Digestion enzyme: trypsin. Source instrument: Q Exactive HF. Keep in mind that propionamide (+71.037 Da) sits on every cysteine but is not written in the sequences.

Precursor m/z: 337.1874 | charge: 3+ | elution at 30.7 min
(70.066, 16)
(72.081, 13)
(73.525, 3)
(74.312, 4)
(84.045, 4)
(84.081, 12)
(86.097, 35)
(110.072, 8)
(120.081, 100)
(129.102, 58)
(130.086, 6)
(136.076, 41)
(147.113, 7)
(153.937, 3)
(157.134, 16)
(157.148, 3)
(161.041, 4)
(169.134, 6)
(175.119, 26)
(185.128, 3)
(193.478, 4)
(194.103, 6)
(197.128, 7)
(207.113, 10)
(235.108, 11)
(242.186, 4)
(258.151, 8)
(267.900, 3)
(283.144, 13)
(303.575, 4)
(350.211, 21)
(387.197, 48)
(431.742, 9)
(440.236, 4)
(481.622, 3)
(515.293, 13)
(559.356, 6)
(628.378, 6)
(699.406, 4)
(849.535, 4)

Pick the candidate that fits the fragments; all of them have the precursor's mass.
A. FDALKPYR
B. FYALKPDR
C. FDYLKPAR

B.

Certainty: almost certain, 99%
Ions assigned: 70.07 imm. P; 84.08 imm. K-NH3; 86.10 imm. L/I; 120.08 imm. F; 136.08 imm. Y; 157.13 int AL-CO; 175.12 y1; 185.13 int AL; 194.10 y3++; 207.11 int YA-CO; 235.11 int YA; 242.19 int LK; 258.15 y4++; 283.14 a2; 350.21 y6++; 387.20 y3; 431.74 y7++; 515.29 y4; 628.38 y5